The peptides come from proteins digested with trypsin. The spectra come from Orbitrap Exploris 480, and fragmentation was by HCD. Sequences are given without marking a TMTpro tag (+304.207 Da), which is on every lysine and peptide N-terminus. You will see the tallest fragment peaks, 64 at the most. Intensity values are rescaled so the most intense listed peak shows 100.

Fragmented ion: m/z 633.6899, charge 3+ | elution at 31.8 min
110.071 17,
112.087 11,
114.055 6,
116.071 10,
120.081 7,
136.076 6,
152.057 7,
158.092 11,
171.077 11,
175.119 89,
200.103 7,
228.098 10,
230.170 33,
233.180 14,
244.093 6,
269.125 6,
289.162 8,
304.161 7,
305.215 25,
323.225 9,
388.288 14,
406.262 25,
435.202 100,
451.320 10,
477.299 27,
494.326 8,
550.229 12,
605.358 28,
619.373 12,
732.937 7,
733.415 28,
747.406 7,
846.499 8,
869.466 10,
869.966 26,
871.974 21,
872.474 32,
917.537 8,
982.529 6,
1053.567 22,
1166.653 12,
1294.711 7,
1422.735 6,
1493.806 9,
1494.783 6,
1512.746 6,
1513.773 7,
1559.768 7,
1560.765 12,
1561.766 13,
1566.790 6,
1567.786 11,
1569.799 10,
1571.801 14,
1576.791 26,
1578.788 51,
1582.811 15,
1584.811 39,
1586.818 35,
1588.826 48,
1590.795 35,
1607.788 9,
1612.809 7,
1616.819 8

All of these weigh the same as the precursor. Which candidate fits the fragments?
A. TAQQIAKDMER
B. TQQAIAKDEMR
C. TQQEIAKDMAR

A. b and y ions matched: 17 for A, 13 for B and 4 for C.

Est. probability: 99%
Peak assignments: 112.09 [imm R-NH3], 158.09 [y1-NH3], 175.12 [y1], 304.16 [y2], 305.22 [intact tag], 406.26 [b1], 435.20 [y3], 477.30 [b2], 550.23 [y4], 605.36 [b3], 619.37 [int(AKD)], 732.94 [b8++], 733.42 [b4], 747.41 [y10++], 846.50 [b5], 917.54 [b6], 982.53 [y5], 1053.57 [y6], 1166.65 [y7], 1294.71 [y8], 1493.81 [y10]